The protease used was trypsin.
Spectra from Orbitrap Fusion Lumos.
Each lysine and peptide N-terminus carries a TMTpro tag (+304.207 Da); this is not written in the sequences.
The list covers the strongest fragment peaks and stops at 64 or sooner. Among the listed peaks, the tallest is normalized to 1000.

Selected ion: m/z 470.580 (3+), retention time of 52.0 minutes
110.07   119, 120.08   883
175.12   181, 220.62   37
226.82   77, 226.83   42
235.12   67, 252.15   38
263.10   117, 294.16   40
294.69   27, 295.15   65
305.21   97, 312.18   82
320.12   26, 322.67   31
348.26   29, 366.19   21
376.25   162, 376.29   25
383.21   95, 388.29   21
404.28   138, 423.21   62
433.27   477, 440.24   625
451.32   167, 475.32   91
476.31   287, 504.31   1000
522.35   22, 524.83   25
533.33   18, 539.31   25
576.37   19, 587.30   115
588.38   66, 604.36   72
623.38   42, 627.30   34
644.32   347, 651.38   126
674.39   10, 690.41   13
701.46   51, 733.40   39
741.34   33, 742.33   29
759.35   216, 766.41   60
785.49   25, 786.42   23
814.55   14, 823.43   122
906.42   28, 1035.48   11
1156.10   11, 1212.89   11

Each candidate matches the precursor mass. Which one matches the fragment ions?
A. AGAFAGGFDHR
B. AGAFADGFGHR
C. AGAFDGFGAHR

C: AGAFDGFGAHR. Count the b and y ions that match: 8 for A, 8 for B and 17 for C.

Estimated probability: 0.99
What each peak is:
110.07 → imm(H)
120.08 → imm(F)
175.12 → y1
220.62 → y4 2+
263.10 → internal-FD
294.16 → y5 2+
295.15 → y2-NH3
305.21 → tag ion
312.18 → y2
320.12 → internal-FDG
322.67 → y6 2+
348.26 → a1
366.19 → y3-NH3
376.25 → b1
383.21 → y3
423.21 → y4-NH3
433.27 → b2
440.24 → y4
476.31 → a3
504.31 → b3
587.30 → y5
623.38 → a4
627.30 → y6-NH3
644.32 → y6
651.38 → b4
741.34 → y7-H2O
742.33 → y7-NH3
759.35 → y7
766.41 → b5
823.43 → b6
906.42 → y8
Probably mixed in: VAEETPHLIHK (4+, m/z 471.28): y1 451.32, b2 475.32, y2 588.38, b3 604.36, y3 701.46, b4 733.40, y4 814.55